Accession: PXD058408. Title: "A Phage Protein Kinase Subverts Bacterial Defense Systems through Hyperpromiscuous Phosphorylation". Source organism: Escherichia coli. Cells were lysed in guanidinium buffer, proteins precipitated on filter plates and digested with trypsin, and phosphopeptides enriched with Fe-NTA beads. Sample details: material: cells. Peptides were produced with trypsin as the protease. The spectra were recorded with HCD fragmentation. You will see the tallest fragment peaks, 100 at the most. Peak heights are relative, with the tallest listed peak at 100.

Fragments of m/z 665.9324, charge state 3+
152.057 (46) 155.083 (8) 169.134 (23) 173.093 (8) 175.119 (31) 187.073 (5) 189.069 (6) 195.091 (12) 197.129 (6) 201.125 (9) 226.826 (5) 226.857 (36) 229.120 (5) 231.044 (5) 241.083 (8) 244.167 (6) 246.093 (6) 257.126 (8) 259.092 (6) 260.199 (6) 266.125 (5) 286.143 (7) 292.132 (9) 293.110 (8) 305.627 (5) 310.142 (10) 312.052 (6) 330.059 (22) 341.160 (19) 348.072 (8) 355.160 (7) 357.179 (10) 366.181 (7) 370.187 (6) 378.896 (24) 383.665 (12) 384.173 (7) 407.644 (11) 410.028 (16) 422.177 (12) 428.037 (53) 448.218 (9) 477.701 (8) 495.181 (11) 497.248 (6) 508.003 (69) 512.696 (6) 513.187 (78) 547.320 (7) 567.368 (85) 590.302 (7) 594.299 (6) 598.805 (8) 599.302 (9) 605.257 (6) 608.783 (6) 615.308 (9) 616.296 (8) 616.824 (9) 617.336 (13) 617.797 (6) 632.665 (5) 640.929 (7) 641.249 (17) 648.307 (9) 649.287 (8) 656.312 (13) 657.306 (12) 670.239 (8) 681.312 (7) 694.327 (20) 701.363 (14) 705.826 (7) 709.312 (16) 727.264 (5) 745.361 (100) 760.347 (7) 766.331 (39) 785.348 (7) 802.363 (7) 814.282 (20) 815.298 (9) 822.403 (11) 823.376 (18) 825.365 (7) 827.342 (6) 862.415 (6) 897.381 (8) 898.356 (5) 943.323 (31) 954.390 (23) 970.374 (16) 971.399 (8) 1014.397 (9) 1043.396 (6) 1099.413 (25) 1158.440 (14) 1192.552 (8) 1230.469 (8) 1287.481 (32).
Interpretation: HGASC[+57.0215]PVGMGVSC[+305.0682]SADR
Estimated confidence: fairly high, 85%
Not ruled out: none
Mods: carbamidomethylation on C5 and glutathionylation on C13; Theoretical neutral mass: 1994.7703 Da; Explained intensity: 26%; Neutral mass: 1994.775 Da; Order not fixed by the main ion series: H1-G2, S4-C5, S12-C13, S14-D16
Peak annotations: 513.19 b5; 766.33 b8; 1287.48 y10; 943.32 y6; 175.12 y1; 1099.41 y8; 954.39 b10; 709.31 b7; 195.09 b2; 383.67 b8^2; 495.18 b5-H2O; 448.22 y4; 897.38 b9; 477.70 b10^2; 1230.47 y9; 681.31 a7; 355.16 b7^2; 246.09 int(GMG); 512.70 y7-H2O^2; 305.63 b6^2; 266.13 b3